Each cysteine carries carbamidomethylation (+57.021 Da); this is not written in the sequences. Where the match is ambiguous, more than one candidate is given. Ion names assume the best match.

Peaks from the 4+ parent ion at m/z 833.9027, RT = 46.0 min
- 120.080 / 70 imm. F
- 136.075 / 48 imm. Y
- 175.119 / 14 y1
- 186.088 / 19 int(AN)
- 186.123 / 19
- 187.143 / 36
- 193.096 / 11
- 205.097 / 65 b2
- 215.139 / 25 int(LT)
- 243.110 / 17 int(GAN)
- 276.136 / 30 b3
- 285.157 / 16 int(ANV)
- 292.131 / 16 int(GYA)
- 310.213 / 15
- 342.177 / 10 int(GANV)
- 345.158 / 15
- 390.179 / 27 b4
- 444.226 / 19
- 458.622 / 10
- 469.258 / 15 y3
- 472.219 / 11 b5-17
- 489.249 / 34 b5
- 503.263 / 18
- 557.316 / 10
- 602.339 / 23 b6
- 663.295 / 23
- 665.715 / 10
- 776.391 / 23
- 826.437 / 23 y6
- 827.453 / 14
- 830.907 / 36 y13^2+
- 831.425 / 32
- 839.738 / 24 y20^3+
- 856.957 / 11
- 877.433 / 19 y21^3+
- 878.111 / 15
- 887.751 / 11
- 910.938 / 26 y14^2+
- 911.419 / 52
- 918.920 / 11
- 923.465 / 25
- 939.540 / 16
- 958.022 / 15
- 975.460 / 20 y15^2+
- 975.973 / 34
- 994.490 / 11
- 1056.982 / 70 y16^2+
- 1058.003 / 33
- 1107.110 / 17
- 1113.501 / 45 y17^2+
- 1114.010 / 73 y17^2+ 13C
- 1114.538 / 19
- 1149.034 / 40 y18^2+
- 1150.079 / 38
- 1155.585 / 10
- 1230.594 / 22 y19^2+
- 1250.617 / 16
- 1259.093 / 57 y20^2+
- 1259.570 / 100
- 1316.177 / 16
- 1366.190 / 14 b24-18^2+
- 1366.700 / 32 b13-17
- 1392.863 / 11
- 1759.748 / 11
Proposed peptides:
* FGANVLTIGYAIYECPDKDEHLNKDFFR [99%]
Modifications: only the fixed ones; Theoretical neutral mass: 3331.5972 Da; Precursor error: -4.6 ppm; Bond coverage: 17 of 27; From protein: Calpain-9 (CAPN9, O14815); Position in protein: 411-438; Residues whose order the peaks leave open: F1-G2, P16-L22, N23-D25

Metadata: Material from Homo sapiens was analysed. Digested with trypsin. Note that fragmentation was by HCD.